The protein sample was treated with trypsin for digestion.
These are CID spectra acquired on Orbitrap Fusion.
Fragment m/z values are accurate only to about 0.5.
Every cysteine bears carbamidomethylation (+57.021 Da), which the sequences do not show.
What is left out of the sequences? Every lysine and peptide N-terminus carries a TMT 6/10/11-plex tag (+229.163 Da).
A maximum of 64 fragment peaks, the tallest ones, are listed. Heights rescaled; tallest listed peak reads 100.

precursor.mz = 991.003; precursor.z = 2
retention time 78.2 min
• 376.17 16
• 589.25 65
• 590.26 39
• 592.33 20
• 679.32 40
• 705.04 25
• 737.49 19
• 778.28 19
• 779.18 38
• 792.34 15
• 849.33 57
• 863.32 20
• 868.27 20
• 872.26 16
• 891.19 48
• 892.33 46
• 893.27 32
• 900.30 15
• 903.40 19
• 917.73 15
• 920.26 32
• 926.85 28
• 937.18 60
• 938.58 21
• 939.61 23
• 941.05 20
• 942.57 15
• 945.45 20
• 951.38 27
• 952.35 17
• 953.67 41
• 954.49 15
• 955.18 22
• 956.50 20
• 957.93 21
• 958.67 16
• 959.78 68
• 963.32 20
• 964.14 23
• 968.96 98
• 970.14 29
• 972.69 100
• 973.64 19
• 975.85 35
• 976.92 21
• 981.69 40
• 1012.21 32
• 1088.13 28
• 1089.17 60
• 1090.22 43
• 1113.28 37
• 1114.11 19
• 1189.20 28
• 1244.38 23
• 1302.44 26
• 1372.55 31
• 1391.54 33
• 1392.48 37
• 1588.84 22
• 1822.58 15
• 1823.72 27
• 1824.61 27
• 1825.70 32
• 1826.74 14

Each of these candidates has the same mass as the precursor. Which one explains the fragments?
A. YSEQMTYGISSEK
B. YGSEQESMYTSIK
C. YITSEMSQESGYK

YSEQMTYGISSEK, labeled A.

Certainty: high, 99%
What each peak is: y1 376.17 | y3 592.33 | y4 679.32 | y5 792.34 | y6 849.33 | b5 868.27 | b6-H2O 951.38 | b6-H2O isotope 952.35 | parent-H2O++ 981.69 | y7 1012.21 | y8 1113.28 | y8 isotope 1114.11 | b8 1189.20 | y9 1244.38 | b9 1302.44 | y10 1372.55